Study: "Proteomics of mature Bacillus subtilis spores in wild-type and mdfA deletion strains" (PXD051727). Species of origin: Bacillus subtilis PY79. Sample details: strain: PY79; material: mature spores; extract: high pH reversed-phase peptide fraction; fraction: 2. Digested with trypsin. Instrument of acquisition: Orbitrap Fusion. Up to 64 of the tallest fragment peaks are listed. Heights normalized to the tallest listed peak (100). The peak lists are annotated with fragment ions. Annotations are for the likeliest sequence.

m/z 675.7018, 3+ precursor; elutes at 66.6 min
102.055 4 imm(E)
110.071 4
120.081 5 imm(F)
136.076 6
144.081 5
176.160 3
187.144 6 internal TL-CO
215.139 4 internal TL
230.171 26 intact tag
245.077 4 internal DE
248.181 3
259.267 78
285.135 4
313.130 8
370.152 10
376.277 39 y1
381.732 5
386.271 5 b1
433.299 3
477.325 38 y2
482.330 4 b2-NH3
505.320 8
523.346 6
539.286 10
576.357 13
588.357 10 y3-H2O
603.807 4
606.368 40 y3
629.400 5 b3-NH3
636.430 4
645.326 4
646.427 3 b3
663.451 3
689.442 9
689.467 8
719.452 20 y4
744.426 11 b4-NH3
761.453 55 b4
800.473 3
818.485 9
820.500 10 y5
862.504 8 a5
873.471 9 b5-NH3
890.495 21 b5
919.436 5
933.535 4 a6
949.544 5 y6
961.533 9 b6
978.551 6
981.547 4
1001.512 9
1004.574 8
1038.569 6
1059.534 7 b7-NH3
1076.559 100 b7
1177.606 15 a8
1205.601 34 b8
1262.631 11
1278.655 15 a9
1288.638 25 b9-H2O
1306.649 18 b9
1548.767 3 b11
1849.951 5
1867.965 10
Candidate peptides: {"(+229.16)-RLFDEADETLETK(+229.16)": "secure, 99%"}
PTMs: a TMT 6/10/11-plex tag on the N-terminus and a TMT 6/10/11-plex tag on K13 | Chemical formula: C83[13C]8H147N19[15N]2O30 | Calculated mass: 2024.0832 Da | Explained intensity: 67% | From protein: Malonyl CoA-acyl carrier protein transacylase (fabD, P71019) | Position in protein: 31-43 | Observed mass: 2024.084 Da | Order taken from the database: L2-F3